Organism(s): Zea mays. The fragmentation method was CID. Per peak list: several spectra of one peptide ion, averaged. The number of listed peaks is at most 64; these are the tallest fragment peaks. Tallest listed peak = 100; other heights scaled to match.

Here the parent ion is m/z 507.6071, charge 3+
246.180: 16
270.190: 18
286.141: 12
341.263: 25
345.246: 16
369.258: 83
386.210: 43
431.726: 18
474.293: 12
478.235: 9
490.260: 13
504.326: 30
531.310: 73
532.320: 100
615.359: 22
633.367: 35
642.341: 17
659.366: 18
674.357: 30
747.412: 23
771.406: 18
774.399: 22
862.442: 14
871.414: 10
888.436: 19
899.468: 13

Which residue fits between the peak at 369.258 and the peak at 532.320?
The spacing of 163.062 matches tyrosine (Y), whose residue mass is 163.063.

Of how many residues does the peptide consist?
13 amino acid residues.

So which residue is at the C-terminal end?
Residue: lysine (K).

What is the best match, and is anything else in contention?
1. RLVYTNDQGEVVK, 99%

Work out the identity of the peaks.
{"246.180": "y2", "345.246": "y3", "474.293": "y4", "531.310": "y5", "659.366": "y6", "774.399": "y7", "888.436": "y8", "270.190": "b2", "369.258": "b3", "532.320": "b4", "633.367": "b5", "747.412": "b6", "862.442": "b7", "431.726": "b7^2+", "642.341": "y6-NH3", "871.414": "y8-NH3", "615.359": "b5-H2O", "341.263": "a3", "504.326": "a4", "286.141": "int(GEV)"}